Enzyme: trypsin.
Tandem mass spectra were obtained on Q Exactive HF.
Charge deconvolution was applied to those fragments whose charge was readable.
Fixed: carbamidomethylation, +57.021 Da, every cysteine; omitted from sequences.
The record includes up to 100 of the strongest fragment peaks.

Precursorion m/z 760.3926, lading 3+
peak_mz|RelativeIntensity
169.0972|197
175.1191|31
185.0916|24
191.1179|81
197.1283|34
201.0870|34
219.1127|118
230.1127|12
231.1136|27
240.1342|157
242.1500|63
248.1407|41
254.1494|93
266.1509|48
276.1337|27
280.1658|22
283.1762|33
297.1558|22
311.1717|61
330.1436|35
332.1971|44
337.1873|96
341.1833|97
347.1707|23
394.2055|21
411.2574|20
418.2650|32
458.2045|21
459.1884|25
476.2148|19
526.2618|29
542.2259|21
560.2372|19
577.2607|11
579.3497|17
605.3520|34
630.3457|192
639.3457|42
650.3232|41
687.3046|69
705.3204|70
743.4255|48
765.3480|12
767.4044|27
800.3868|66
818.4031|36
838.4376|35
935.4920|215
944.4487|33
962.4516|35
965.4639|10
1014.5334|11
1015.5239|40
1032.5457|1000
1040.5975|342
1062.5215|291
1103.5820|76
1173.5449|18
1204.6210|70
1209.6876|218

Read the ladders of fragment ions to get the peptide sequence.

The precursor appears at m/z 760.3926 with charge 3+; its neutral mass is 2278.156 Da.

y series, read from the C-terminus, beginning at water plus a proton (19.018):
y1 175.1191: +156.1013 = R
y? 526.2618: +351.1427 = a stretch that the mass alone does not identify
y? 639.3457: +113.0839 = L/I
y? 767.4044: +128.0587 = Q
y? 838.4376: +71.0332 = A
y? 935.4920: +97.0544 = P
y? 1032.5457: +97.0537 = P
y? 1103.5820: +71.0363 = A
y? 1204.6210: +101.0390 = T
Remainder from the last y ion to MH+: 1074.54 = a stretch that the mass alone does not identify

The b ladder begins at 1.007 (a proton) and is read from the N-terminus:
b2 276.1337: +275.1264 = a gap consistent with F + Q, or K + M(+15.99)
b3 347.1707: +71.0370 = A
b4 476.2148: +129.0441 = E
b5 577.2607: +101.0459 = T
b6 705.3204: +128.0597 = Q
b7 818.4031: +113.0827 = L/I
b9 962.4516: +144.0485 = a gap consistent with G + S

Across the two ladders, b 962.4516 to the complement of y 1204.6210: 113.10 = L/I

From these steps alone: [gap 275.1264]AETQL[gap 144.0485]LTAPPAQL[gap 351.1427]R. Mass does not tell L from I, so L stands for either.

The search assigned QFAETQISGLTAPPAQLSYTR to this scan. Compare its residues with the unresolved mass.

QF weighs 275.127, for the gap of 275.1264.
SG weighs 144.053, for the gap of 144.0485.
SYT weighs 351.143, for the gap of 351.1427.
Calculated mass 2278.159 Da; observed 2278.156 Da.

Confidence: 99%
Fragment assignments: 169.0972: internal-AP; 175.1191: y1; 191.1179: internal-FA-CO; 201.0870: internal-AE; 219.1127: internal-FA; 230.1127: internal-TQ; 242.1500: internal-QI; 248.1407: a2; 266.1509: internal-APP; 276.1337: b2; 297.1558: internal-PAQ; 311.1717: y5-H2O 2+; 330.1436: b3-NH3; 337.1873: internal-APPA; 347.1707: b3; 394.2055: internal-PPAQ; 458.2045: b4-H2O; 459.1884: b4-NH3; 476.2148: b4; 526.2618: y4; 560.2372: b5-NH3; 577.2607: b5; 639.3457: y5; 687.3046: b6-H2O; 705.3204: b6; 767.4044: y6; 800.3868: b7-H2O; 818.4031: b7; 838.4376: y7; 935.4920: y8; 944.4487: b9-H2O; 962.4516: b9; 1014.5334: y9-H2O; 1015.5239: y9-NH3; 1032.5457: y9; 1103.5820: y10; 1204.6210: y11